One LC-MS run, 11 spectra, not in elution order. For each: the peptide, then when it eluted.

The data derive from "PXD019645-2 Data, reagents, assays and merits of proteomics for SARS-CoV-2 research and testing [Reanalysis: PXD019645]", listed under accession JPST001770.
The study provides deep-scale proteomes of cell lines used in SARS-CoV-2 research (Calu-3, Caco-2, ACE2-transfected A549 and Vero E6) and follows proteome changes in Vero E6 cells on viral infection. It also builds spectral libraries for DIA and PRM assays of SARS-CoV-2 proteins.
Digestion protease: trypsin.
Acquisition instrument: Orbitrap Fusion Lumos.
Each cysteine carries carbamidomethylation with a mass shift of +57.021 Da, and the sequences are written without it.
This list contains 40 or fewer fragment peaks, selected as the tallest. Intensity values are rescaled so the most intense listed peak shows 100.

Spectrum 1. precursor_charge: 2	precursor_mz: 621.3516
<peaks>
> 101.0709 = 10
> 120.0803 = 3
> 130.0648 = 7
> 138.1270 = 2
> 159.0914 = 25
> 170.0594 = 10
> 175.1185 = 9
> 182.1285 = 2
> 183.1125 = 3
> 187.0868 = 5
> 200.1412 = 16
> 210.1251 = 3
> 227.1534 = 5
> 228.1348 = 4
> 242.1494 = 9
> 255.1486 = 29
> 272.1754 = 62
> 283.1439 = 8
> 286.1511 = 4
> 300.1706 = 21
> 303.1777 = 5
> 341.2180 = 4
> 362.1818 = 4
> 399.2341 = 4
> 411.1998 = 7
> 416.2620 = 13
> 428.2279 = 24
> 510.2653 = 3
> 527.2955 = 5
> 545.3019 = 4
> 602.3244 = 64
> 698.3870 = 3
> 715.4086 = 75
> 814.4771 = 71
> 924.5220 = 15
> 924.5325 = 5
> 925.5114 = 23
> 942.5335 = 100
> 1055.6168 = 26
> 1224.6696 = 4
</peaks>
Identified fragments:
| m/z | ion |
|---|---|
| 175.1185 | y1 |
| 303.1777 | y2 |
| 416.2620 | y3 |
| 545.3019 | y4 |
| 602.3244 | y5 |
| 715.4086 | y6 |
| 814.4771 | y7 |
| 942.5335 | y8 |
| 1055.6168 | y9 |
| 300.1706 | b2 |
| 428.2279 | b3 |
| 527.2955 | b4 |
| 286.1511 | y2-NH3 |
| 399.2341 | y3-NH3 |
| 698.3870 | y6-NH3 |
| 924.5220 | y8-H2O |
| 925.5114 | y8-NH3 |
| 411.1998 | b3-NH3 |
| 510.2653 | b4-NH3 |
| 272.1754 | a2 |
| 228.1348 | internal-QV |
| 242.1494 | internal-LQ |
| 341.2180 | internal-LQV |
| 101.0709 | immonium Q |
| 159.0914 | immonium W |
Peptide call: WLQVLGELQR, probability 0.99
RT: 13.6 min

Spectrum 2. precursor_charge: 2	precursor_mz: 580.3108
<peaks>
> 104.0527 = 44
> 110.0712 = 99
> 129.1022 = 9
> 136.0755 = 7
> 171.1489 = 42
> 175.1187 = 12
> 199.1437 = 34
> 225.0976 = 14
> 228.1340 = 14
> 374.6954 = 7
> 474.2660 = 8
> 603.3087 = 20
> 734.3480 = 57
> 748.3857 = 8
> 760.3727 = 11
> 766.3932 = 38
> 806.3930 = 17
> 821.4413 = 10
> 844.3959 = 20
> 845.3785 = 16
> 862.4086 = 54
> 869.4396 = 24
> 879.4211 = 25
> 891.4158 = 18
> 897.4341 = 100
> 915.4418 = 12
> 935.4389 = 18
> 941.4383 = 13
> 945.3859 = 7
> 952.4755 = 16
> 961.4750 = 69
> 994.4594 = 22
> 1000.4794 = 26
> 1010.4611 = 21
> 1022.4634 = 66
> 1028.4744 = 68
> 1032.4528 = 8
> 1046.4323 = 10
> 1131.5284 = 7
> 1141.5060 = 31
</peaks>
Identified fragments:
| m/z | ion |
|---|---|
| 175.1187 | y1 |
| 474.2660 | y4 |
| 603.3087 | y5 |
| 734.3480 | y6 |
| 862.4086 | y7 |
| 961.4750 | y8 |
| 199.1437 | b2 |
| 844.3959 | y7-H2O |
| 845.3785 | y7-NH3 |
| 897.4341 | b8-NH3 |
| 171.1489 | a2 |
| 228.1340 | internal-VQ |
| 104.0527 | immonium M |
Peptide call: VVVQMEEVAR, probability 0.99
RT: 8.4 min

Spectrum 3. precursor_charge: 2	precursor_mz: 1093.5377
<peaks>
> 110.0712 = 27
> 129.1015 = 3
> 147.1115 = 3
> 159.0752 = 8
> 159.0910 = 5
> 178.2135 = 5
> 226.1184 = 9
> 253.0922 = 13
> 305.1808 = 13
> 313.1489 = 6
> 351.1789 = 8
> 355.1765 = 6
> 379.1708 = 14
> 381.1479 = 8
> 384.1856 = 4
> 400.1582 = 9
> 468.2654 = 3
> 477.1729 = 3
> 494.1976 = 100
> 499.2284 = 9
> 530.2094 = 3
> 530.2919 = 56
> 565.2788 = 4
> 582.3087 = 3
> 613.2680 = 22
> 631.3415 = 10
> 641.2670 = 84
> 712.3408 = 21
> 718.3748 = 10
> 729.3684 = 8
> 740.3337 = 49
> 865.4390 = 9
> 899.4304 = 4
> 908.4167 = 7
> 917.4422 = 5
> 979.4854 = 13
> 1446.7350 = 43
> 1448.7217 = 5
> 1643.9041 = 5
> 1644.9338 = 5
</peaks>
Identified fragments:
| m/z | ion |
|---|---|
| 147.1115 | y1 |
| 305.1808 | y3 |
| 530.2919 | y5 |
| 631.3415 | y6 |
| 718.3748 | y7 |
| 865.4390 | y8 |
| 979.4854 | y9 |
| 1446.7350 | y13 |
| 379.1708 | b3 |
| 494.1976 | b4 |
| 641.2670 | b5 |
| 740.3337 | b6 |
| 908.4167 | b8 |
| 129.1015 | y1-H2O |
| 477.1729 | b4-NH3 |
| 351.1789 | a3 |
| 613.2680 | a5 |
| 712.3408 | a6 |
| 159.0752 | internal-SA |
| 226.1184 | internal-PQ |
| 253.0922 | internal-HD |
| 313.1489 | internal-PQS |
| 355.1765 | internal-PAW |
| 381.1479 | internal-QHD |
| 384.1856 | internal-PQSA |
| 400.1582 | internal-HDF |
| 499.2284 | internal-HDFV |
| 729.3684 | internal-PAWLNF |
| 110.0712 | immonium H |
| 159.0910 | immonium W |
Peptide call: [Acetyl]-AQHDFVPAWLNFSTPQSAK, probability 0.99
RT: 15.7 min

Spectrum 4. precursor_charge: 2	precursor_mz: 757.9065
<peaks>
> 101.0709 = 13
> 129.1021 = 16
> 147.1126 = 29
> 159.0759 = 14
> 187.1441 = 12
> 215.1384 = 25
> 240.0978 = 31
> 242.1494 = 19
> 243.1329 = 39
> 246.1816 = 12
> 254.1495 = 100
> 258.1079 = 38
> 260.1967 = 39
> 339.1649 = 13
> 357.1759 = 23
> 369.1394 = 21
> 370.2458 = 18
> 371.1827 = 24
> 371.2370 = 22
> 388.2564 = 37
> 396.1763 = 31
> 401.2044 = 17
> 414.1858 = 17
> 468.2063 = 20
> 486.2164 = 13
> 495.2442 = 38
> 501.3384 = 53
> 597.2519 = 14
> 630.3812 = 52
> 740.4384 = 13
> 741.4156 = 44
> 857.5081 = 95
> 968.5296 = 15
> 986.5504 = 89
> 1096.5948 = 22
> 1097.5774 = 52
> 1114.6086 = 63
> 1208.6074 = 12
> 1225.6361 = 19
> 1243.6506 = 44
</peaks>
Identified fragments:
| m/z | ion |
|---|---|
| 147.1126 | y1 |
| 260.1967 | y2 |
| 388.2564 | y3 |
| 501.3384 | y4 |
| 630.3812 | y5 |
| 857.5081 | y7 |
| 986.5504 | y8 |
| 1114.6086 | y9 |
| 1243.6506 | y10 |
| 159.0759 | b2 |
| 401.2044 | b4 |
| 129.1021 | y1-H2O |
| 370.2458 | y3-H2O |
| 741.4156 | y6-NH3 |
| 1096.5948 | y9-H2O |
| 1097.5774 | y9-NH3 |
| 1225.6361 | y10-H2O |
| 254.1495 | b3-H2O |
| 187.1441 | internal-TL-CO |
| 215.1384 | internal-TL |
| 240.0978 | internal-EQ-H2O |
| 242.1494 | internal-LQ |
| 243.1329 | internal-LE |
| 258.1079 | internal-EQ |
| 339.1649 | internal-QEV-H2O |
| 357.1759 | internal-QEV |
| 486.2164 | internal-EQEV |
| 101.0709 | immonium Q |
Peptide call: GTLEQEVQELQLK, probability 0.99
RT: 12.6 min

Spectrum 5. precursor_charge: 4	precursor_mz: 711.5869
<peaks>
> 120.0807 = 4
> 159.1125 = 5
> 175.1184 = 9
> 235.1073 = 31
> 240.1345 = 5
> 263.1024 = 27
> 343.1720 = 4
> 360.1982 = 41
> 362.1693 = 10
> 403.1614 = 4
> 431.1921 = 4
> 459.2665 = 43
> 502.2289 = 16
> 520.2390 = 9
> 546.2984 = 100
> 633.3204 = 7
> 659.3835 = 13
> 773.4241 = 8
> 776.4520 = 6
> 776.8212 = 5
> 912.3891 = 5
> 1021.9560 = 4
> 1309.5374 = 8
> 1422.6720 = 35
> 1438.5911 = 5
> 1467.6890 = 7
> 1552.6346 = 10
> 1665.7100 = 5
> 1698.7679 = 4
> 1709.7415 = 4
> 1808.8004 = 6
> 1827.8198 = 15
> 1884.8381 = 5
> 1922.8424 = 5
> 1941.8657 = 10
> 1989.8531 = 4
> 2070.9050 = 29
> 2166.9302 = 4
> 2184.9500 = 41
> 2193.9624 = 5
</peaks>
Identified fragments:
| m/z | ion |
|---|---|
| 175.1184 | y1 |
| 360.1982 | y3 |
| 459.2665 | y4 |
| 546.2984 | y5 |
| 659.3835 | y6 |
| 773.4241 | y7 |
| 263.1024 | b2 |
| 362.1693 | b3 |
| 520.2390 | b5 |
| 633.3204 | b6 |
| 1698.7679 | b15 |
| 1827.8198 | b16 |
| 1884.8381 | b17 |
| 1941.8657 | b18 |
| 2070.9050 | b19 |
| 2184.9500 | b20 |
| 343.1720 | y3-NH3 |
| 2193.9624 | y20-NH3 |
| 431.1921 | b4-H2O |
| 502.2289 | b5-H2O |
| 2166.9302 | b20-H2O |
| 235.1073 | a2 |
| 120.0807 | immonium F |
Peptide call: DFVSALPDKLDHECAEGGENLSVGQR, probability 0.99
RT: 11.3 min

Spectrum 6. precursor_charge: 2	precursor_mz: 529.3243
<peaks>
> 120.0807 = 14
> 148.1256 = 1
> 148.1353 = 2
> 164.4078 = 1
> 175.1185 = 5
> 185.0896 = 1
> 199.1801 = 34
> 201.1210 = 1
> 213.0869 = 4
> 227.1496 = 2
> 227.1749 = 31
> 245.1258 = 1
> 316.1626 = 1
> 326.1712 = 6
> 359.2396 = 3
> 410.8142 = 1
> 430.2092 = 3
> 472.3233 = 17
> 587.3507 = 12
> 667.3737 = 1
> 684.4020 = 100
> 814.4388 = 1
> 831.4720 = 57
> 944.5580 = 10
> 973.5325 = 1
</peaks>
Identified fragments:
| m/z | ion |
|---|---|
| 175.1185 | y1 |
| 359.2396 | y3 |
| 472.3233 | y4 |
| 587.3507 | y5 |
| 684.4020 | y6 |
| 831.4720 | y7 |
| 944.5580 | y8 |
| 227.1749 | b2 |
| 667.3737 | y6-NH3 |
| 814.4388 | y7-NH3 |
| 199.1801 | a2 |
| 213.0869 | internal-PD |
| 245.1258 | internal-FP |
| 326.1712 | internal-PDI |
| 120.0807 | immonium F |
Peptide call: ILFPDIIAR, probability 0.99
RT: 14.6 min

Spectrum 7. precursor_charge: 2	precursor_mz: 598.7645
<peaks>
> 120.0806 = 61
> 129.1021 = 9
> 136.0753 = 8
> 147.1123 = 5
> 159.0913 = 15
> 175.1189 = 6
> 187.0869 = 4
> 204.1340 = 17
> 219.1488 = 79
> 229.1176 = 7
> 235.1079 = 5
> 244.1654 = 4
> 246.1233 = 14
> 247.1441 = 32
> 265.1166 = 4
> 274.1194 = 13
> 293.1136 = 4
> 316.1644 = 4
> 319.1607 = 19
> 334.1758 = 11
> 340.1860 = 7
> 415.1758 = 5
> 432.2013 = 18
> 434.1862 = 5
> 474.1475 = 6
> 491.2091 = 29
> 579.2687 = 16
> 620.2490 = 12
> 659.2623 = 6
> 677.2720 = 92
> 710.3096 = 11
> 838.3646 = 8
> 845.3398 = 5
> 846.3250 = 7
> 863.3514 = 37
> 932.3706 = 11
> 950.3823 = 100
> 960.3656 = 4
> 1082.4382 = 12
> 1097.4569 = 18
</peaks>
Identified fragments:
| m/z | ion |
|---|---|
| 147.1123 | y1 |
| 204.1340 | y2 |
| 319.1607 | y3 |
| 434.1862 | y4 |
| 491.2091 | y5 |
| 620.2490 | y6 |
| 677.2720 | y7 |
| 863.3514 | y8 |
| 950.3823 | y9 |
| 1097.4569 | y10 |
| 247.1441 | b2 |
| 334.1758 | b3 |
| 129.1021 | y1-H2O |
| 659.2623 | y7-H2O |
| 845.3398 | y8-H2O |
| 846.3250 | y8-NH3 |
| 932.3706 | y9-H2O |
| 316.1644 | b3-H2O |
| 219.1488 | a2 |
| 235.1079 | internal-FS |
| 246.1233 | internal-SW-CO |
| 274.1194 | internal-SW |
| 120.0806 | immonium F |
| 159.0913 | immonium W |
Peptide call: VFSWGEGDDGK, probability 0.99
RT: 9.0 min

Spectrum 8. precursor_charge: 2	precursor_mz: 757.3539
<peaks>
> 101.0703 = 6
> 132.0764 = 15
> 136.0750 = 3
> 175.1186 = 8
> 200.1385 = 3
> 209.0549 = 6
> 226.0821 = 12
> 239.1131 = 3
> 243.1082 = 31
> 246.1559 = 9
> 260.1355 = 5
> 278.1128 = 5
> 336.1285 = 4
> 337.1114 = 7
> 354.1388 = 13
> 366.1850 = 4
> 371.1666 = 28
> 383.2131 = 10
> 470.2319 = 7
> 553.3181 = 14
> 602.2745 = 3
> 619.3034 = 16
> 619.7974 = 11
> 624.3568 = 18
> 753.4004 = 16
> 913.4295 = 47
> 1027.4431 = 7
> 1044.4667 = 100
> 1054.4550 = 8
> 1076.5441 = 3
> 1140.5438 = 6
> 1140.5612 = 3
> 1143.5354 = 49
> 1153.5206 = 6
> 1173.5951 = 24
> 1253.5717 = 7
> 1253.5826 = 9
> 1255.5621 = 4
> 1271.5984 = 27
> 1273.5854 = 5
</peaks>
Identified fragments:
| m/z | ion |
|---|---|
| 175.1186 | y1 |
| 246.1559 | y2 |
| 383.2131 | y3 |
| 553.3181 | y5 |
| 624.3568 | y6 |
| 753.4004 | y7 |
| 913.4295 | y8 |
| 1044.4667 | y9 |
| 1143.5354 | y10 |
| 1271.5984 | y11 |
| 243.1082 | b2 |
| 371.1666 | b3 |
| 470.2319 | b4 |
| 366.1850 | y3-NH3 |
| 1027.4431 | y9-NH3 |
| 1253.5826 | y11-H2O |
| 226.0821 | b2-NH3 |
| 354.1388 | b3-NH3 |
| 101.0703 | immonium Q |
Peptide call: NQQVMCEAGLHAR, probability 0.99
RT: 5.7 min

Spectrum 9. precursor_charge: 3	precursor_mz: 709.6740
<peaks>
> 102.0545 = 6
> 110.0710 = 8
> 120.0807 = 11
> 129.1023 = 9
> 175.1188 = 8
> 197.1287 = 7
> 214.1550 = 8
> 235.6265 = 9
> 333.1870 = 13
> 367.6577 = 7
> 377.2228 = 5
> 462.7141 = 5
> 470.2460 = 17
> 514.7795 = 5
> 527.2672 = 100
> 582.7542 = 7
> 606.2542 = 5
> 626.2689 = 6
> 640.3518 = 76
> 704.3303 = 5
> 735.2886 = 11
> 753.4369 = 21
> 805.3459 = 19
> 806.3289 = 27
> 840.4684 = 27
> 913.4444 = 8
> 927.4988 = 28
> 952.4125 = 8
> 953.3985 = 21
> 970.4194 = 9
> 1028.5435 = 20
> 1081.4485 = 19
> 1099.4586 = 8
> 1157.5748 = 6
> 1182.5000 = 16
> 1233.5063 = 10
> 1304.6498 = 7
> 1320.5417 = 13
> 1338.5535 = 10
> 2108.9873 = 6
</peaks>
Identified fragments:
| m/z | ion |
|---|---|
| 175.1188 | y1 |
| 333.1870 | y3 |
| 470.2460 | y4 |
| 235.6265 | y4^2 |
| 527.2672 | y5 |
| 640.3518 | y6 |
| 753.4369 | y7 |
| 377.2228 | y7^2 |
| 840.4684 | y8 |
| 927.4988 | y9 |
| 1028.5435 | y10 |
| 514.7795 | y10^2 |
| 1157.5748 | y11 |
| 1304.6498 | y12 |
| 970.4194 | b8 |
| 1099.4586 | b9 |
| 606.2542 | b5-NH3 |
| 735.2886 | b6-NH3 |
| 367.6577 | b6-H2O^2 |
| 805.3459 | b7-H2O |
| 806.3289 | b7-NH3 |
| 952.4125 | b8-H2O |
| 953.3985 | b8-NH3 |
| 1081.4485 | b9-H2O |
| 1182.5000 | b10-H2O |
| 214.1550 | a2 |
| 102.0545 | immonium E |
| 110.0710 | immonium H |
| 120.0807 | immonium F |
Peptide call: QLEDHEAFETSSLIGHSAR, probability 0.99
RT: 8.5 min

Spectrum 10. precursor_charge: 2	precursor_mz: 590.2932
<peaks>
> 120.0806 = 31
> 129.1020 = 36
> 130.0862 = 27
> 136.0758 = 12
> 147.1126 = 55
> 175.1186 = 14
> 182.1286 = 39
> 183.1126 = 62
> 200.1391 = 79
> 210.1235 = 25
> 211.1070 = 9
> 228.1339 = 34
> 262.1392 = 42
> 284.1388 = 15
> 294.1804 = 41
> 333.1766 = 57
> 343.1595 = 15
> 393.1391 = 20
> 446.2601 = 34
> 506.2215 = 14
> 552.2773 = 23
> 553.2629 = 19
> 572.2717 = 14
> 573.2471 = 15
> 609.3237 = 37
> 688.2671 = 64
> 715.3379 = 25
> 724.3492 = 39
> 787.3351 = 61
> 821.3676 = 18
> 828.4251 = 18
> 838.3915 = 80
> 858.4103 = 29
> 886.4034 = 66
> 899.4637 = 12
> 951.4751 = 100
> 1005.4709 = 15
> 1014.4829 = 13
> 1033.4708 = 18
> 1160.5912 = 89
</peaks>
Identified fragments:
| m/z | ion |
|---|---|
| 147.1126 | y1 |
| 294.1804 | y2 |
| 688.2671 | b5 |
| 787.3351 | b6 |
| 886.4034 | b7 |
| 1033.4708 | b8 |
| 129.1020 | y1-H2O |
| 130.0862 | y1-NH3 |
| 1005.4709 | y8-H2O |
| 858.4103 | a7 |
| 120.0806 | immonium F |
Peptide call: RWDDDVVFK, probability 0.99
RT: 9.2 min

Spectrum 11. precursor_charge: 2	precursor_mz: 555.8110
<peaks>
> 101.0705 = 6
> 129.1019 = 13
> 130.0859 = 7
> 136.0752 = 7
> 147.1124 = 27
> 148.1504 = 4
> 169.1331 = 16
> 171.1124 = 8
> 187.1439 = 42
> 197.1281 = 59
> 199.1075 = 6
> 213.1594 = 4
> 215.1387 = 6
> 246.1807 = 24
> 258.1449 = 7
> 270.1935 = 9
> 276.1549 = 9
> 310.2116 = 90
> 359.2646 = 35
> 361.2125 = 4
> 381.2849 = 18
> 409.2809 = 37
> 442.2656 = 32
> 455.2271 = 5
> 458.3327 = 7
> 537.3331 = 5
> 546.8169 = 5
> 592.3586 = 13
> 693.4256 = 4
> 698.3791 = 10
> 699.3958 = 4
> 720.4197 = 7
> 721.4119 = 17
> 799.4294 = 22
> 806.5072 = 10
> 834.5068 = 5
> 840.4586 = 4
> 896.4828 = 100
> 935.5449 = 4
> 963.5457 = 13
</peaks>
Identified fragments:
| m/z | ion |
|---|---|
| 147.1124 | y1 |
| 442.2656 | y4 |
| 698.3791 | y6 |
| 799.4294 | y7 |
| 896.4828 | y8 |
| 215.1387 | b2 |
| 129.1019 | y1-H2O |
| 130.0859 | y1-NH3 |
| 197.1281 | b2-H2O |
| 187.1439 | a2 |
| 171.1124 | internal-PT-CO |
| 199.1075 | internal-PT |
| 455.2271 | internal-PTQQ |
| 101.0705 | immonium Q |
Peptide call: TIPTQQPPTK, probability 0.99
RT: 5.1 min